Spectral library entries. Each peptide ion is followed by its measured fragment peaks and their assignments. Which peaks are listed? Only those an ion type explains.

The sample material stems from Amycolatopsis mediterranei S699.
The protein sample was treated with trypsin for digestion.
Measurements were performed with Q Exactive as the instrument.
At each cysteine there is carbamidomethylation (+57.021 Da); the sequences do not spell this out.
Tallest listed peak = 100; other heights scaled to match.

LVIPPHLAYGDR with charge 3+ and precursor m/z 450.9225
110.07 17 immonium H
136.08 1 immonium Y
175.12 18 y1
183.15 12 internal-IP-CO
185.16 76 a2
195.11 4 internal-PP
207.12 1 internal-PH-CO
211.14 7 internal-IP
213.16 38 b2
223.15 6 internal-HL-CO
235.12 14 internal-PH
251.15 6 internal-HL
332.17 3 internal-PPH
347.17 1 y3
416.21 40 y7^2+
445.25 5 internal-IPPH
455.73 2 y8-H2O^2+
464.74 30 y8^2+
504.25 2 y9-H2O^2+
510.23 8 y4
513.26 100 y9^2+
581.27 25 y5
694.35 29 y6
831.41 16 y7
928.46 46 y8
1025.52 6 y9
Confidence: 0.99